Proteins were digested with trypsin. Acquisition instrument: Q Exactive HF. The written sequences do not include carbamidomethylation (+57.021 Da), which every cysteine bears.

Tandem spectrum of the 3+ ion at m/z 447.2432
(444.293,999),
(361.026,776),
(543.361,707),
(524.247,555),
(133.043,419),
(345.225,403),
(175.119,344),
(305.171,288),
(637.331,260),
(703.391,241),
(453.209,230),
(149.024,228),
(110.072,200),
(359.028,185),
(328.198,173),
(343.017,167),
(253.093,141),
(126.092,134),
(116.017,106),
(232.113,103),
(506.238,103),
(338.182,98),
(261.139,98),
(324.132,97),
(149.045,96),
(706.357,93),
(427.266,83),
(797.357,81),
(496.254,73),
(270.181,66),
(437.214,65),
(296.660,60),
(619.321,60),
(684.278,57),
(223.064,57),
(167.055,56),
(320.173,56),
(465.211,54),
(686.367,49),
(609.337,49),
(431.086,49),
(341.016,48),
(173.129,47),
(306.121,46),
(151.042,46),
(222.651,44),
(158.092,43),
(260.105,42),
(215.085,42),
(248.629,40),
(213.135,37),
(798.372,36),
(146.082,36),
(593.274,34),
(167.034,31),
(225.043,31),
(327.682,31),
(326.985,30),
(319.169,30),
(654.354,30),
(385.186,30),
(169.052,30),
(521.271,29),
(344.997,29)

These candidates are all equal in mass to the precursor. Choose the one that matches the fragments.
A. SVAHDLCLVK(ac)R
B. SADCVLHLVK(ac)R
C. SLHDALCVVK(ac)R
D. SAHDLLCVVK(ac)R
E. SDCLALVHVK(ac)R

The answer is SLHDALCVVK(ac)R, option C. In terms of matched b and y ions, the counts are 4 for A, 4 for B, 12 for C, 10 for D and 4 for E.

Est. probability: 0.99
Assigned peaks: 444.293 y3; 543.361 y4; 524.247 b5; 133.043 imm. C(cam); 345.225 y2; 175.119 y1; 637.331 b6; 703.391 y5; 453.209 b4; 110.072 imm. H; 328.198 y2-NH3; 253.093 int(HD); 126.092 imm. K(ac)-NH3; 232.113 int(CV-CO); 506.238 b5-H2O; 338.182 b3; 324.132 int(HDA); 427.266 y3-NH3; 797.357 b7; 496.254 a5; 270.181 int(VK(ac)); 437.214 int(LHDA); 619.321 b6-H2O; 320.173 b3-H2O; 686.367 y5-NH3; 609.337 a6; 173.129 a2; 222.651 y3++; 158.092 y1-NH3; 260.105 int(CV); 319.169 b6++